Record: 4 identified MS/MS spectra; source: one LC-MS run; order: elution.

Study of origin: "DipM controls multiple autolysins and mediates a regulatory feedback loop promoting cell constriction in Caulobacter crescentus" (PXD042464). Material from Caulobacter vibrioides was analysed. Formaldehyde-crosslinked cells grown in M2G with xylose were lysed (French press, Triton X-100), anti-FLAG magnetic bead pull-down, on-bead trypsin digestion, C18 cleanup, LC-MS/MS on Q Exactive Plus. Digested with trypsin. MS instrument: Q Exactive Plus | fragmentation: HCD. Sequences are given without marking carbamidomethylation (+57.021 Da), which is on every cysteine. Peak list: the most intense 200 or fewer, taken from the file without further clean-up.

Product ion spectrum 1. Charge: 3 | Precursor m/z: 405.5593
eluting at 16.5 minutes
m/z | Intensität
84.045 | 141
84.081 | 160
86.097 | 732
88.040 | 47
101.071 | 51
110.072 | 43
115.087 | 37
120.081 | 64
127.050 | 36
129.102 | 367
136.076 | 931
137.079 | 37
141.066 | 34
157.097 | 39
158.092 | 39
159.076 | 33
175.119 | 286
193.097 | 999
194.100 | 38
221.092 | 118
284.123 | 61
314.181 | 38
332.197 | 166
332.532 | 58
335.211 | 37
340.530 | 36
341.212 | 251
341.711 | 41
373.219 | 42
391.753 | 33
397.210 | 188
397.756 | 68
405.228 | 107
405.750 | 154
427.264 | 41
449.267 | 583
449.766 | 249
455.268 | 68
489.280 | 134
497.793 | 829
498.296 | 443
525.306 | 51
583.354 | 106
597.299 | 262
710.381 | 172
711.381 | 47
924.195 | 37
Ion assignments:
175.119 y1 +R
373.219 y3 +PT
583.354 y5 +PI
449.267 y8 2+ +SAR
497.793 y9 2+ +P
332.197 y9 3+
221.092 b2 +GY
158.092 y1-NH3
489.280 y9-NH3 2+
193.097 a2
141.066 internal SA-H2O
159.076 internal SA
86.097 L/I immonium
136.076 Y immonium
137.079 Y immonium M+1
194.100 a2 M+1
332.532 y9 3+ M+1
449.766 y8 2+ M+1
498.296 y9 2+ M+1
Possible identities: {"GYPSARPIPTR": "near certain"}
Error: -0.6 ppm | Bonds covered: 5 of 10 | Observed mass: 1213.656 Da | Stretches of unproven order: G1-Y2, S4-R6, P7-I8, P9-T10

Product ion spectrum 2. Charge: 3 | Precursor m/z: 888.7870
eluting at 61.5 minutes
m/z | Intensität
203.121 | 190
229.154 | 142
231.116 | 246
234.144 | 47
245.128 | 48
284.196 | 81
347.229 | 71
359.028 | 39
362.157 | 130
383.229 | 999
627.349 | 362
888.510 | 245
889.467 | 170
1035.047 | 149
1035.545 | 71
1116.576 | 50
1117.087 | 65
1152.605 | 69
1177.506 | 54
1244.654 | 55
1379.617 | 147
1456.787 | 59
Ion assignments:
234.144 y2 +SK
347.229 y3 +L
1244.654 y11
1456.787 y13 +VL
1035.047 y20 2+
1116.576 y21 2+ +Y
231.116 b2 +MV
362.157 b3 +M
203.121 a2
284.196 internal LAV
1035.545 y20 2+ M+1
1117.087 y21 2+ M+1
Possible identities: {"MVMAYGAQGDLAVLDLDRSPVDLSK": "very likely"}
Error: +3.5 ppm | Bonds covered: 8 of 24 | Observed mass: 2663.339 Da | Stretches of unproven order: M1-V2, G6-A12, V13-L14, D15-D22, S24-K25

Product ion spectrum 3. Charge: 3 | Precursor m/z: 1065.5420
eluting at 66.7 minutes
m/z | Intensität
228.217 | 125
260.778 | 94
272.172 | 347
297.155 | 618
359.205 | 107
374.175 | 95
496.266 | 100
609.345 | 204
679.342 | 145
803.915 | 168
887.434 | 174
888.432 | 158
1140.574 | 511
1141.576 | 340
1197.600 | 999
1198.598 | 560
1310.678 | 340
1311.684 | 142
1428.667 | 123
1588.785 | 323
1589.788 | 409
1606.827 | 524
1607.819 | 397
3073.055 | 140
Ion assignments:
272.172 y2 +PR
359.205 y3 +S
496.266 y4 +H
609.345 y5 +I
887.434 y7 +YD
1140.574 y10 +PGV
1197.600 y11 +G
1310.678 y12 +I
1606.827 y15 +PAQ
803.915 y15 2+
1588.785 b14
1589.788 y15-NH3
297.155 internal PAQ
374.175 internal MEL
888.432 y7 M+1
1141.576 y10 M+1
1198.598 y11 M+1
1311.684 y12 M+1
1607.819 y15 M+1
Possible identities: {"SKMELLDAFVGYAYPAQIGPGVYDIHSPR": "very likely"}
Error: +4.2 ppm | Bonds covered: 9 of 28 | Observed mass: 3193.604 Da | Stretches of unproven order: S1-Y14, P15-Q17, P20-V22, Y23-D24, P28-R29

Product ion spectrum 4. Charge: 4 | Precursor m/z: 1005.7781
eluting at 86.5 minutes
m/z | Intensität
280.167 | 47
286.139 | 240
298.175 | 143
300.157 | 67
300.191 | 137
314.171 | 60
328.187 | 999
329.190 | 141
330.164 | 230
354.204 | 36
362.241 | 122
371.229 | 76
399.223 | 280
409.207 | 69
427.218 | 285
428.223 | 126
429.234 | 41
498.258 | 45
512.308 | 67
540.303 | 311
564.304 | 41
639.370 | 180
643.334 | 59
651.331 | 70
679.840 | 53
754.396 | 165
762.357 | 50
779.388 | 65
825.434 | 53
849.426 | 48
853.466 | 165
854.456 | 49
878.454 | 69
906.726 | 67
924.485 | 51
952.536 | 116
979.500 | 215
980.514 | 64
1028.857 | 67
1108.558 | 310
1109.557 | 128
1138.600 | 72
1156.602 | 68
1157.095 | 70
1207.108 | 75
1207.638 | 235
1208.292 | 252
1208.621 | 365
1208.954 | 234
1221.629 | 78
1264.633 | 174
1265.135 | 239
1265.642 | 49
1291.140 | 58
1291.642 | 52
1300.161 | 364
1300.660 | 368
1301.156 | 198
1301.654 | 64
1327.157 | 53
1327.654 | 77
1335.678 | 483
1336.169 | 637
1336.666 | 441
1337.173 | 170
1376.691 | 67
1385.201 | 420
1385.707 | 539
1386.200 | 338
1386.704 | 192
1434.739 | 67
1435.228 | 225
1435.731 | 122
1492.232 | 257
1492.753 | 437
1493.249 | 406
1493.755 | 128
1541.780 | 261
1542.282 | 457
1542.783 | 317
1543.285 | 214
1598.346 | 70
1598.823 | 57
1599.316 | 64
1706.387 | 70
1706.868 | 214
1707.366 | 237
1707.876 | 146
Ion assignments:
362.241 y3 +SKK
564.304 y5 +SD
651.331 y6 +S
779.388 y7 +Q
878.454 y8 +V
979.500 y9 +T
1108.558 y10 +E
1221.629 y11 +L
849.426 y16 2+
1156.602 y21 2+
1207.108 y22 2+ +T
1264.633 y23 2+ +D
1300.161 y24 2+ +A
1335.678 y25 2+ +A
1385.201 y26 2+ +V
1434.739 y27 2+ +V
1492.232 y28 2+ +D
1541.780 y29 2+ +V
1598.346 y30 2+ +I
1706.387 y32 2+ +SE
328.187 b3 +LDV
399.223 b4 +A
825.434 b8
762.357 y7-NH3
1291.140 y24-H2O 2+
1327.157 y25-NH3 2+
1376.691 y26-NH3 2+
300.191 a3
371.229 a4
280.167 internal PIS-H2O
286.139 internal DVA
298.175 internal PIS
314.171 internal VDV
330.164 internal ISE
427.218 internal PISE
429.234 internal SEIV
540.303 internal PISEI
639.370 internal PISEIV
329.190 b3 M+1
428.223 internal PISE M+1
1109.557 y10 M+1
1157.095 y21 2+ M+1
1265.135 y23 2+ M+1
1265.642 y23 2+ M+2
1291.642 y24-H2O 2+ M+1
1300.660 y24 2+ M+1
1301.156 y24 2+ M+2
1301.654 y24 2+ M+3
1327.654 y25-NH3 2+ M+1
1336.169 y25 2+ M+1
1336.666 y25 2+ M+2
1337.173 y25 2+ M+3
1385.707 y26 2+ M+1
1386.200 y26 2+ M+2
1386.704 y26 2+ M+3
1542.282 y29 2+ M+1
1542.783 y29 2+ M+2
1543.285 y29 2+ M+3
Possible identities: {"LDVAPISEIVDVVAADTFTRPIYAGNALETVQSSDSKK": "near certain"}
Error: +2.3 ppm | Bonds covered: 22 of 37 | Observed mass: 4019.083 Da | Stretches of unproven order: L1-V3, P5-I6, S7-E8, F18-I22, Y23-A27, S34-D35, S36-K38